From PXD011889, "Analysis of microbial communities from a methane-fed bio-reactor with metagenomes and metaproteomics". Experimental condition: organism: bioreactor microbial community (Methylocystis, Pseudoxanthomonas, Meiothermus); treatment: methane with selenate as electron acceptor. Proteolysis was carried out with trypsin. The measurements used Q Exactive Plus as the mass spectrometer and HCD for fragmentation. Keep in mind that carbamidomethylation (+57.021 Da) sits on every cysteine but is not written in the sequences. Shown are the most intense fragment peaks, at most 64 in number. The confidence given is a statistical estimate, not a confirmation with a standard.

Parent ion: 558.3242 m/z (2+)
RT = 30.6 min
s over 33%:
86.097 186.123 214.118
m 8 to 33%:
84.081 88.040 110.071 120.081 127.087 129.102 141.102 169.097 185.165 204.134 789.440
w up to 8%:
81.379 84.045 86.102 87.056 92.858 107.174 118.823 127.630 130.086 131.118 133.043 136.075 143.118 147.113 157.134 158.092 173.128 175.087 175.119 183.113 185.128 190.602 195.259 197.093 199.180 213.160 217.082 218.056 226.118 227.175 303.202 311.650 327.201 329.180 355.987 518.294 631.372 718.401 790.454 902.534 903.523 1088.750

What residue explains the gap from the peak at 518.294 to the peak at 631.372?
Difference 113.078, in line with leucine or isoleucine (L/I) (residue mass 113.084).

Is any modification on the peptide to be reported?
No, none to report.

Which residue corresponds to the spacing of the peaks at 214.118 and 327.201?
The step is 113.083; leucine or isoleucine (L/I) has residue mass 113.084 and matches it.

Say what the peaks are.
84.081 imm. K-NH3, 86.097 imm. L/I, 87.056 a1, 129.102 y1-H2O, 130.086 y1-NH3, 147.113 y1, 157.134 int. IA-CO, 185.128 int. IA, 185.165 int. VI-CO, 186.123 a2, 197.093 b2-NH3, 204.134 y2, 213.160 int. VI, 214.118 b2, 303.202 y3, 327.201 b3, 329.180 int. ASLG, 518.294 y6, 631.372 y7, 718.401 y8, 789.440 y9, 902.534 y10

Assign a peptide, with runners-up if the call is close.
1) NVIASLGGTVGK (0.99)